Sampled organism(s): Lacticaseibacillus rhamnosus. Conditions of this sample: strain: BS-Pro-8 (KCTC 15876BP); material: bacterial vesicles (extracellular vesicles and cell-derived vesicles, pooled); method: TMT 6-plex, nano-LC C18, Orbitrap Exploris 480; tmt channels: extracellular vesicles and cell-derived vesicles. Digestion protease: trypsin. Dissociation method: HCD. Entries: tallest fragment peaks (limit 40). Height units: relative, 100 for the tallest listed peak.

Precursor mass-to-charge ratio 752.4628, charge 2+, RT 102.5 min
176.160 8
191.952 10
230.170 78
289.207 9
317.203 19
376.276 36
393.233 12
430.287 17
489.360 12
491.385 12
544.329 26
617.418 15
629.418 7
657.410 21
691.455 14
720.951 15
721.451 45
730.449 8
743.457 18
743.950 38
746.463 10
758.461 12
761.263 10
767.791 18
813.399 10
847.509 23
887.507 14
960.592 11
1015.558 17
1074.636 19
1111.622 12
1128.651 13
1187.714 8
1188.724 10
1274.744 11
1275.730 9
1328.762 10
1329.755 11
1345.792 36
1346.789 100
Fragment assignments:
ion	m/z
whole tag	230.17
a(1)	289.21
b(1)	317.20
y(1)	376.28
b(2)	430.29
y(2)	489.36
b(3)	544.33
y(3)	617.42
a(4)	629.42
b(4)	657.41
precursor-H2O(2+)	743.46
precursor-NH3(2+)	743.95
y(4)	746.46
b(5)	758.46
y(5)	847.51
b(6)	887.51
y(6)	960.59
b(7)	1015.56
y(7)	1074.64
b(8)-NH3	1111.62
b(8)	1128.65
y(8)	1187.71
y(8)+i	1188.72
Proposed peptides:
  [TMT6plex]-SLNLTEQLK[TMT6plex]	very high
PTMs: a TMT 6/10/11-plex tag on the N-terminus and a TMT 6/10/11-plex tag on K9; Elemental formula: C61[13C]8H120N14[15N]2O20; Theoretical neutral mass: 1502.9074 Da; Backbone bonds with an ion: 8 of 8; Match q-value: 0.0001; Precursor neutral mass: 1502.911 Da